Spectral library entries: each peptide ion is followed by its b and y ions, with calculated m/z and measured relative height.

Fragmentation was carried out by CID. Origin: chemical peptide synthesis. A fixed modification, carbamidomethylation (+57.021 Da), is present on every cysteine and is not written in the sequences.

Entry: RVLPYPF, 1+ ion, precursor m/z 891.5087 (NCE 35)
> m=256.177 h=50 (b2)
> m=263.139 h=500 (y2)
> m=369.261 h=450 (b3)
> m=426.202 h=60 (y3)
> m=466.314 h=160 (b4)
> m=523.255 h=280 (y4)
> m=629.377 h=999 (b5)
> m=636.339 h=470 (y5)
> m=726.430 h=420 (b6)
> m=735.408 h=50 (y6)

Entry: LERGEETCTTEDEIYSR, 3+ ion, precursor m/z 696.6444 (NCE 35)
> m=262.151 h=222 (y2)
> m=399.235 h=44 (b3)
> m=408.198 h=67 (b7++)
> m=425.214 h=910 (y3)
> m=456.257 h=44 (b4)
> m=488.214 h=155 (b8++)
> m=506.733 h=178 (y8++)
> m=538.298 h=621 (y4)
> m=557.257 h=178 (y9++)
> m=585.299 h=111 (b5)
> m=589.261 h=333 (b10++)
> m=637.272 h=178 (y10++)
> m=653.783 h=422 (b11++)
> m=667.341 h=377 (y5)
> m=687.796 h=355 (y11++)
> m=711.296 h=266 (b12++)
> m=714.342 h=133 (b6)
> m=752.317 h=44 (y12++)
> m=775.817 h=644 (b13++)
> m=782.368 h=999 (y6)
> m=815.389 h=222 (b7)
> m=816.838 h=67 (y13++)
> m=832.359 h=755 (b14++)
> m=911.411 h=666 (y7)
> m=913.891 h=422 (b15++)
> m=923.400 h=44 (y15++)
> m=957.407 h=178 (b16++)
> m=975.420 h=222 (b8)
> m=1012.458 h=488 (y8)
> m=1076.468 h=178 (b9)
> m=1113.506 h=266 (y9)
> m=1177.515 h=67 (b10)
> m=1273.536 h=44 (y10)

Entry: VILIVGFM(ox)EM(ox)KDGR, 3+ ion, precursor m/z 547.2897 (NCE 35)
> m=213.160 h=80 (b2)
> m=232.140 h=20 (y2)
> m=326.244 h=50 (b3)
> m=439.328 h=60 (b4)
> m=523.226 h=40 (y8++)
> m=538.396 h=70 (b5)
> m=595.418 h=10 (b6)
> m=601.271 h=260 (y10++)
> m=657.813 h=200 (y11++)
> m=714.355 h=999 (y12++)
> m=770.897 h=20 (y13++)

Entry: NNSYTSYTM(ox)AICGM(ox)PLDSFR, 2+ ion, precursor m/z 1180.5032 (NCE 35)
> m=409.219 h=90 (y3)
> m=524.246 h=90 (y4)
> m=580.236 h=50 (b5)
> m=667.268 h=20 (b6)
> m=715.317 h=20 (y12++)
> m=734.383 h=749 (y6)
> m=830.332 h=80 (b7)
> m=847.373 h=10 (y14++)
> m=881.419 h=60 (y7)
> m=931.379 h=80 (b8)
> m=938.440 h=340 (y8)
> m=941.413 h=60 (y16++)
> m=1022.944 h=90 (y17++)
> m=1066.460 h=120 (y18++)
> m=1078.415 h=50 (b9)
> m=1098.471 h=999 (y9)
> m=1123.482 h=50 (y19++)
> m=1149.452 h=310 (b10)
> m=1211.555 h=180 (y10)
> m=1262.536 h=300 (b11)
> m=1282.592 h=260 (y11)
> m=1422.566 h=70 (b12)
> m=1429.627 h=180 (y12)
> m=1479.588 h=30 (b13)
> m=1530.675 h=310 (y13)
> m=1626.623 h=240 (b14)
> m=1693.738 h=80 (y14)
> m=1723.676 h=20 (b15)
> m=1780.770 h=130 (y15)
> m=1836.760 h=70 (b16)
> m=1881.818 h=50 (y16)
> m=1951.787 h=110 (b17)

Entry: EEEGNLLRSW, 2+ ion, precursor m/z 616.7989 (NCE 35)
> m=205.097 h=290 (y1)
> m=259.092 h=50 (b2)
> m=292.129 h=480 (y2)
> m=388.135 h=30 (b3)
> m=394.724 h=30 (y6++)
> m=423.235 h=20 (y7++)
> m=445.157 h=10 (b4)
> m=448.230 h=999 (y3)
> m=471.238 h=40 (b8++)
> m=487.756 h=170 (y8++)
> m=514.754 h=450 (b9++)
> m=552.278 h=130 (y9++)
> m=559.199 h=140 (b5)
> m=561.314 h=869 (y4)
> m=672.284 h=120 (b6)
> m=674.398 h=320 (y5)
> m=785.368 h=80 (b7)
> m=788.441 h=80 (y6)
> m=845.463 h=240 (y7)
> m=941.469 h=320 (b8)
> m=974.505 h=150 (y8)
> m=1028.501 h=310 (b9)

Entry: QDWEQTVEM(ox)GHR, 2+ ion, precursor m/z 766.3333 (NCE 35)
> m=369.199 h=115 (y3)
> m=430.172 h=38 (b3)
> m=516.235 h=192 (y4)
> m=559.215 h=38 (b4)
> m=645.277 h=999 (y5)
> m=687.273 h=38 (b5)
> m=702.304 h=77 (y11++)
> m=744.346 h=230 (y6)
> m=845.393 h=307 (y7)
> m=973.452 h=230 (y8)
> m=1102.495 h=115 (y9)
> m=1357.548 h=38 (b11)

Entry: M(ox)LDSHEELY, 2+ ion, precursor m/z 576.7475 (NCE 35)
> m=182.081 h=300 (y1)
> m=261.127 h=70 (b2)
> m=295.165 h=320 (y2)
> m=365.147 h=20 (b6++)
> m=376.154 h=50 (b3)
> m=424.208 h=20 (y3)
> m=429.669 h=270 (b7++)
> m=463.186 h=80 (b4)
> m=486.211 h=839 (b8++)
> m=503.230 h=10 (y8++)
> m=553.250 h=130 (y4)
> m=600.245 h=30 (b5)
> m=690.309 h=10 (y5)
> m=729.287 h=50 (b6)
> m=777.341 h=50 (y6)
> m=858.330 h=689 (b7)
> m=892.368 h=170 (y7)
> m=971.414 h=999 (b8)
> m=1005.452 h=10 (y8)

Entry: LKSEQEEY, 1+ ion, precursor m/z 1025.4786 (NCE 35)
> m=440.166 h=70 (y3)
> m=458.261 h=70 (b4)
> m=568.225 h=170 (y4)
> m=586.320 h=200 (b5)
> m=697.268 h=200 (y5)
> m=715.362 h=400 (b6)
> m=784.300 h=70 (y6)
> m=844.405 h=999 (b7)
> m=912.395 h=90 (y7)

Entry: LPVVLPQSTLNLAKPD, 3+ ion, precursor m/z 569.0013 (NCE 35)
> m=231.098 h=472 (y2)
> m=310.213 h=28 (b3)
> m=329.182 h=55 (y6++)
> m=359.193 h=361 (y3)
> m=385.724 h=55 (y7++)
> m=409.281 h=83 (b4)
> m=430.230 h=305 (y4)
> m=436.248 h=111 (y8++)
> m=479.764 h=139 (y9++)
> m=522.365 h=250 (b5)
> m=543.314 h=222 (y5)
> m=592.320 h=83 (y11++)
> m=619.418 h=28 (b6)
> m=648.862 h=55 (y12++)
> m=657.357 h=361 (y6)
> m=698.396 h=55 (y13++)
> m=737.953 h=999 (b14++)
> m=747.476 h=111 (b7)
> m=747.930 h=55 (y14++)
> m=770.441 h=83 (y7)
> m=786.480 h=666 (b15++)
> m=796.456 h=666 (y15++)
> m=834.508 h=55 (b8)
> m=935.556 h=83 (b9)
> m=1048.640 h=28 (b10)
> m=1346.804 h=139 (b13)